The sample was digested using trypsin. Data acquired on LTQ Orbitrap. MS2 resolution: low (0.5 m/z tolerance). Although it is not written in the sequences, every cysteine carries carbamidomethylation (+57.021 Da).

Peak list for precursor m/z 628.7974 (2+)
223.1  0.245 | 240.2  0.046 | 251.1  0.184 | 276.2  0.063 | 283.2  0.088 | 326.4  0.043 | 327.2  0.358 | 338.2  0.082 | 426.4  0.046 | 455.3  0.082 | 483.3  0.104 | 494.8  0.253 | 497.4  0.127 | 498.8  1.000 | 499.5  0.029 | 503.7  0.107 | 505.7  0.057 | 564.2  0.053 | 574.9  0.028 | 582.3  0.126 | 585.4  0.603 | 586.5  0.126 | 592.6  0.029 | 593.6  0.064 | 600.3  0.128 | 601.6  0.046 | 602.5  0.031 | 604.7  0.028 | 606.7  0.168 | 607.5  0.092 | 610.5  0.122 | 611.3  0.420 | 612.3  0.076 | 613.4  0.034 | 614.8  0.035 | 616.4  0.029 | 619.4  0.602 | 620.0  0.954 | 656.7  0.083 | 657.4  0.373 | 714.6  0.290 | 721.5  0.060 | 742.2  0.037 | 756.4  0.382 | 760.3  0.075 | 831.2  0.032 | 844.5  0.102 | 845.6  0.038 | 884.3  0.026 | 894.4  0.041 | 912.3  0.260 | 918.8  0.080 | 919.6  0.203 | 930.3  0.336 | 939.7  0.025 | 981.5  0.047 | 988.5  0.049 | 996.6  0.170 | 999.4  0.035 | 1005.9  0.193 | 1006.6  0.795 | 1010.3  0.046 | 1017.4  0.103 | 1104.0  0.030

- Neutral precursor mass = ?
  A neutral mass of 1255.580 Da follows from (m/z − 1.00728) × 2.

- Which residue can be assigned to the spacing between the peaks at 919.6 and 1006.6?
  The residue mass of serine (S) is 87.0, which matches the gap of 87.0.

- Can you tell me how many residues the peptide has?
  It contains 11 residues.

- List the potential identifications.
  SYSYVCGISSK(+6)
Posterior probability: 99%

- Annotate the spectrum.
  240.2 y(2)
327.2 y(3)
497.4 y(5)
657.4 y(6)
756.4 y(7)
919.6 y(8)
1006.6 y(9)
503.7 y(9)²⁺
585.4 y(10)²⁺
251.1 b(2)
338.2 b(3)
600.3 b(5)
760.3 b(6)
930.3 b(8)
1017.4 b(9)
988.5 y(9)-H2O
494.8 y(9)-H2O²⁺
483.3 b(4)-H2O
582.3 b(5)-H2O
999.4 b(9)-H2O
223.1 a(2) or y(2)-NH3
620.0 precursor-H2O²⁺

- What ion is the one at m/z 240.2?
  m/z 240.2, ion y(2), the last 2 residues (SK), charge 1+.